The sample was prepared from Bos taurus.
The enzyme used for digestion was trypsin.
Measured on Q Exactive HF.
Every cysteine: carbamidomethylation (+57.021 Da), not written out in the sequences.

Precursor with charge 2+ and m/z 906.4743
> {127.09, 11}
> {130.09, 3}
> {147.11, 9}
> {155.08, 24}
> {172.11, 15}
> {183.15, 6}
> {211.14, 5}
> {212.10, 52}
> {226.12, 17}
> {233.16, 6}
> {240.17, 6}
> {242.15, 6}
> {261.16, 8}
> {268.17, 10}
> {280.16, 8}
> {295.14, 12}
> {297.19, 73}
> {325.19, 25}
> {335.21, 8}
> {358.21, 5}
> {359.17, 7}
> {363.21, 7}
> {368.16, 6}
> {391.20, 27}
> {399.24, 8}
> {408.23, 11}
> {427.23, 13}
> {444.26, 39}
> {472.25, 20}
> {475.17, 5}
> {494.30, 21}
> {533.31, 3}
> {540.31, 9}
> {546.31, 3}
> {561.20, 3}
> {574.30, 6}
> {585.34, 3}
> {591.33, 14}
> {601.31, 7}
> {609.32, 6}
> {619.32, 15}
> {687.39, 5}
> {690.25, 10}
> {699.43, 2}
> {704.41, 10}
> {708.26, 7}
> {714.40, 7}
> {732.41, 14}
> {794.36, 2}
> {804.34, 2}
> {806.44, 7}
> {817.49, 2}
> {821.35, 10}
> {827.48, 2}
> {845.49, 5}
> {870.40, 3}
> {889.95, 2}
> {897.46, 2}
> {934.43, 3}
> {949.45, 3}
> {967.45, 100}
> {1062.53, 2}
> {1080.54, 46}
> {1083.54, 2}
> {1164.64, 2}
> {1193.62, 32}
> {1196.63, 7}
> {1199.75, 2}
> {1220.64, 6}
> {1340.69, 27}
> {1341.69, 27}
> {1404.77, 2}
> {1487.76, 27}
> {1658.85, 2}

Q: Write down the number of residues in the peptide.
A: Residue count: 16.

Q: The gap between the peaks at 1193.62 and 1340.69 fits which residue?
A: The gap comes to 147.07. The residue that fits is phenylalanine (F), residue mass 147.07.

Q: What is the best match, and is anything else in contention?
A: GPGLFFILPCTDSFIK
Confidence: high, 99%

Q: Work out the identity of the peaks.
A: 127.09 -> a2, 130.09 -> y1-NH3, 147.11 -> y1, 155.08 -> b2, 183.15 -> internal LP-CO, 211.14 -> internal LP, 212.10 -> b3, 233.16 -> internal LF-CO, 261.16 -> internal LF, 268.17 -> internal PGL, 295.14 -> internal FF, 297.19 -> a4, 325.19 -> b4, 408.23 -> internal LFF, 444.26 -> a5, 472.25 -> b5, 494.30 -> y4, 561.20 -> internal PCTDS, 591.33 -> a6, 601.31 -> b6-H2O, 609.32 -> y5, 619.32 -> b6, 704.41 -> a7, 708.26 -> internal PCTDSF, 714.40 -> b7-H2O, 732.41 -> b7, 817.49 -> a8, 827.48 -> b8-H2O, 845.49 -> b8, 870.40 -> y7, 897.46 -> precursor-H2O^2, 949.45 -> y8-H2O, 967.45 -> y8, 1062.53 -> y9-H2O, 1080.54 -> y9, 1193.62 -> y10, 1340.69 -> y11, 1341.69 -> y11 M+1, 1487.76 -> y12